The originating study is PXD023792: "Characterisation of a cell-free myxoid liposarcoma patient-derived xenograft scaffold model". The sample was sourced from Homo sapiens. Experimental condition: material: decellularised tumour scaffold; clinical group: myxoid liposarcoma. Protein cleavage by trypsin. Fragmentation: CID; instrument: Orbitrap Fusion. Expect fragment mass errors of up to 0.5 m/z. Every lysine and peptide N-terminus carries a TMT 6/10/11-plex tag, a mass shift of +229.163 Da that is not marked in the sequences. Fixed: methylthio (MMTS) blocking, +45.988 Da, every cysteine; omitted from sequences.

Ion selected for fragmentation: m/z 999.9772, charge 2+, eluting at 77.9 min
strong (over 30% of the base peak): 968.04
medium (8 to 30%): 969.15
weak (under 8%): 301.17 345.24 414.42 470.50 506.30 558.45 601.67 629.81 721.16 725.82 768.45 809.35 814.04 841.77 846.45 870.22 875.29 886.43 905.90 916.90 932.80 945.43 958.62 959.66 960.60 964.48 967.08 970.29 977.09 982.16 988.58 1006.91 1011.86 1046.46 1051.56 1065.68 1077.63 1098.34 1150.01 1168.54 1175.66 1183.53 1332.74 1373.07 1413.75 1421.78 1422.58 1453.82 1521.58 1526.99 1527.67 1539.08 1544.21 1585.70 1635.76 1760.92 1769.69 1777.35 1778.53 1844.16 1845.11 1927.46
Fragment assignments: b4 (558.45)
Proposed peptides:
#1 ALSGYCGFM[Oxidation]AANLYAR (prob. 0.90)
Mods: oxidation on M9 | Formula: C85[13C]4H136N21[15N]O24S3 | Calculated mass: 1997.9365 Da | Matched intensity: 1% | Bonds covered: 1 of 15 | Protein match: Coatomer subunit beta (COPB1, P53618) | Residues: 883-898 | Organism: Homo sapiens | Measured neutral mass: 1997.940 Da